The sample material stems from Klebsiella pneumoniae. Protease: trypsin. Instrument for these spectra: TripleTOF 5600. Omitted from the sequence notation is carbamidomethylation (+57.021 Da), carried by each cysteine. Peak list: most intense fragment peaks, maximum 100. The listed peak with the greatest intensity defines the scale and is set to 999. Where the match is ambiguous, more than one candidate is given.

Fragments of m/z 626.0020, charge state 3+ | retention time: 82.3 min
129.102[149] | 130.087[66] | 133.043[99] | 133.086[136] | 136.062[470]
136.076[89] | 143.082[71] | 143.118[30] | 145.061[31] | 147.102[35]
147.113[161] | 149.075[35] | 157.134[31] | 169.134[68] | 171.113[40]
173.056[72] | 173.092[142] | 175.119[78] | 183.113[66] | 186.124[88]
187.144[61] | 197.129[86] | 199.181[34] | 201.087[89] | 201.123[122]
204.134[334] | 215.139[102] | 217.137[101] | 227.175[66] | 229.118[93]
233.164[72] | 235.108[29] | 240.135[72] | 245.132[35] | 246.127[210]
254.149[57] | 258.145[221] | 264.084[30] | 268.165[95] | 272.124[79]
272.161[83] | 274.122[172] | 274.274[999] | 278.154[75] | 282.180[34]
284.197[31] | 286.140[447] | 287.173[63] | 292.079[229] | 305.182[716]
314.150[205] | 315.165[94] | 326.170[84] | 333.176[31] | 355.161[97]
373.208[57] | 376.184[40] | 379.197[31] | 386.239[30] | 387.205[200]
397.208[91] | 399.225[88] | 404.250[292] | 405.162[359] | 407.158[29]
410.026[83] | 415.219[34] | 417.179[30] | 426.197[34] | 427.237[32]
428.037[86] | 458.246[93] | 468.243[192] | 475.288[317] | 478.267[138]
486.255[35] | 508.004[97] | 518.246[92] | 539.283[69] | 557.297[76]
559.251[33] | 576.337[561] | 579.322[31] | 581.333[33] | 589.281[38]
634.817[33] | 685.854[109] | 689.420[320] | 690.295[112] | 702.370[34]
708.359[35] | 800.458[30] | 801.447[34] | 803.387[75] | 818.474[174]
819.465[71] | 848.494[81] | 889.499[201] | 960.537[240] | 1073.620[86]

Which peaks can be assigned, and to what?
y1 +K at 147.113; y2 +G at 204.134; y3 +T at 305.182; y4 +V at 404.250; y5 +A at 475.288; y6 +T at 576.337; y7 +I at 689.420; y9 +AE at 889.499; y10 +A at 960.537; y11 +L at 1073.620; b2 +DG at 173.056; b3 +I at 286.140; b4 +I at 399.225; b6 +MC at 690.295; b7 +L at 803.387; y1-H2O at 129.102; y1-NH3 at 130.087; y2-H2O at 186.124; y3-H2O at 287.173; y4-H2O at 386.239; y8-H2O at 800.458; a2 at 145.061; a3 at 258.145; int(TAV-H2O) at 254.149; int(AAE) at 272.124; int(TAV) at 272.161; int(GII) at 284.197; int(TAVT) at 373.208; int(CLL) at 387.205; int(IMC) at 405.162; int(AEIT) at 415.219; int(CLLA) at 458.246; int(IIMC) at 518.246; immonium C(cam) at 133.043

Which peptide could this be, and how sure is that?
DGIIMCLLAAEITAVTGK
Probability: 99%

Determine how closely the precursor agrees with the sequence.
Error -0.2 ppm vs. calculated m/z 626.0021.